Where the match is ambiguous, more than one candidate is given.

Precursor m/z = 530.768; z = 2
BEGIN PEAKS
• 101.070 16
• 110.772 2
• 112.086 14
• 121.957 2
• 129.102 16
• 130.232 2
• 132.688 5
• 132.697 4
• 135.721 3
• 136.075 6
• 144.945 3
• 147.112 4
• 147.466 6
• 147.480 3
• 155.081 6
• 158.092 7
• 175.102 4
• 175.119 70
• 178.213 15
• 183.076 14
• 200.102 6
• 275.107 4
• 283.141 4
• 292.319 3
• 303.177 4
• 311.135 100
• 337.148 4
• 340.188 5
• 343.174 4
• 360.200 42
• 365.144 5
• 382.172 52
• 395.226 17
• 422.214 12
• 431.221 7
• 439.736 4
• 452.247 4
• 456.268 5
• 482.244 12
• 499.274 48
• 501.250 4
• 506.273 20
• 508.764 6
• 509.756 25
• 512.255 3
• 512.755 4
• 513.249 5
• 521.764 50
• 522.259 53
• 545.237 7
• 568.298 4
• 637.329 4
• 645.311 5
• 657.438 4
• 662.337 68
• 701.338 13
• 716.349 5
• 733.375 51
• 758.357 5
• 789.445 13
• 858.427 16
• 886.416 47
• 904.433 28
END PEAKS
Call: [Gln->pyro-Glu]-QAQAYRGQR (confidence 0.99)
Modified residues: cyclisation to pyroglutamate on the N-terminus | Formula: C44H69N17O14 | Matched intensity: 73% | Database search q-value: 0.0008 | Observed mass: 1059.521 Da | Order not shown by the fragments: Q1-A2
Explained peaks: 101.07 imm Q; 112.09 imm R-NH3; 136.08 imm Y; 155.08 a2+; 158.09 y1-NH3+; 175.12 y1+; 183.08 b2+; 200.10 int. AQ; 283.14 a3+; 303.18 y2+; 311.14 b3+; 340.19 y5++; 343.17 y3-NH3+; 360.20 y3+; 365.14 b4-NH3+; 382.17 b4+; 431.22 y7-NH3++; 439.74 y7++; 499.27 y4-NH3+; 521.76 parent-H2O++; 522.26 parent-NH3++; 545.24 b5+; 662.34 y5-NH3+; 701.34 b6+; 733.38 y6-NH3+; 758.36 b7+; 858.43 a8+; 886.42 b8+

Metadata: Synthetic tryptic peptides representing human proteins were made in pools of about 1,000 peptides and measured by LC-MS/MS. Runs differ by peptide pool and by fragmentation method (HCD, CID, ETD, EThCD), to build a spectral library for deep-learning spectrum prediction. The sample: run type: standard; material: synthetic tryptic peptide pool. Fragmentation: HCD; instrument: Orbitrap Fusion ETD. Material: synthetic peptides.